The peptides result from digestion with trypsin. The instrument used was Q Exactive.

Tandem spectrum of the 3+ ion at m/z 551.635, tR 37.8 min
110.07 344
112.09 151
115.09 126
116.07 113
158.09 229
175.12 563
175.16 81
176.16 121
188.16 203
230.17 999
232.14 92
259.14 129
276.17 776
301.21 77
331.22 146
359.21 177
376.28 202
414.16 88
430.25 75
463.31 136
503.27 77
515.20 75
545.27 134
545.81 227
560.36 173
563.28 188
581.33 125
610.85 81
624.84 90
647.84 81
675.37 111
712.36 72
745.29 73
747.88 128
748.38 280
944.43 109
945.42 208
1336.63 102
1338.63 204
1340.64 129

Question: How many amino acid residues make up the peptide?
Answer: 11 residues long.

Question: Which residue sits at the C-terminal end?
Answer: Arginine, R.

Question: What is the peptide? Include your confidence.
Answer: (+229.16)-ESGK(+229.16)TEASETR
Confidence in the match: 0.99

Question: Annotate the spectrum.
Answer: 112.09 is immonium R-NH3, 158.09 is y1-NH3, 175.12 is y1, 230.17 is tag ion, 259.14 is y2-NH3, 276.17 is y2, 331.22 is a1, 359.21 is b1, 503.27 is b3, 545.81 is b6 2+, 563.28 is y5, 581.33 is b7 2+, 624.84 is b8 2+, 647.84 is y10 2+

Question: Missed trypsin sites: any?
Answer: 1; cleavage was missed after K4.